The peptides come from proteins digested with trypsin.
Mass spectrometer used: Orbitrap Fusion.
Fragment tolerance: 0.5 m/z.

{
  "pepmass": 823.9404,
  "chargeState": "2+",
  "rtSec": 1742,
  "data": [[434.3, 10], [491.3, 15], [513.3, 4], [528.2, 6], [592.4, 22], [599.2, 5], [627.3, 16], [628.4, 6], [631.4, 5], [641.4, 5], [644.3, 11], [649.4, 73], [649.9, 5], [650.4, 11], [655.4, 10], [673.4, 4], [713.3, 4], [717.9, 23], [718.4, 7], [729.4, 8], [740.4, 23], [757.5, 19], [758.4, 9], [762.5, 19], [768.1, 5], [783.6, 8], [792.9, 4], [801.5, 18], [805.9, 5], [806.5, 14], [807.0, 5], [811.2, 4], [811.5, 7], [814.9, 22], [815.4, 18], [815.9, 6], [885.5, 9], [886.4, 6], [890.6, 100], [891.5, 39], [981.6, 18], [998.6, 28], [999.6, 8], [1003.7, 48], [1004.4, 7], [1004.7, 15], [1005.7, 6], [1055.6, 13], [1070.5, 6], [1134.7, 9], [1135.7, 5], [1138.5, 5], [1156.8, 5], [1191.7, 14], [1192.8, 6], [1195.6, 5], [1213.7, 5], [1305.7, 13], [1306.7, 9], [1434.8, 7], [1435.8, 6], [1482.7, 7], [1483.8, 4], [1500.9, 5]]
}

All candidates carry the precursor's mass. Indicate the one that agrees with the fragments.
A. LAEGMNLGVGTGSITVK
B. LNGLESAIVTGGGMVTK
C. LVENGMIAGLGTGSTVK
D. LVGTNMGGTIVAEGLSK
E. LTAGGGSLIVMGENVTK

Answer: C
Looking at matched b and y ions, we get 4 for A, 5 for B, 21 for C, 4 for D and 1 for E.

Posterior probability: 99%
Fragment matches: y(4) at 434.3; y(5) at 491.3; y(6) at 592.4; y(7) at 649.4; y(8) at 762.5; y(10) at 890.6; y(11) at 1003.7; y(12) at 1134.7; y(13) at 1191.7; y(14) at 1305.7; y(15) at 1434.8; y(15)++ at 717.9; b(5) at 513.3; b(6) at 644.3; b(7) at 757.5; b(9) at 885.5; b(10) at 998.6; b(11) at 1055.6; b(12) at 1156.8; b(13) at 1213.7; b(16) at 1500.9; y(7)-H2O at 631.4; y(9)-H2O at 801.5; b(6)-NH3 at 627.3; b(7)-NH3 at 740.4; b(8)-NH3 at 811.5; b(10)-NH3 at 981.6; b(13)-H2O at 1195.6; a(7) at 729.4; precursor-H2O++ at 814.9; b(6)-NH3 M+1 at 628.4; b(7) M+1 at 758.4; b(9) M+1 at 886.4; y(10) M+1 at 891.5; b(10) M+1 at 999.6; y(12) M+1 at 1135.7; y(13) M+1 at 1192.8; y(14) M+1 at 1306.7; y(15) M+1 at 1435.8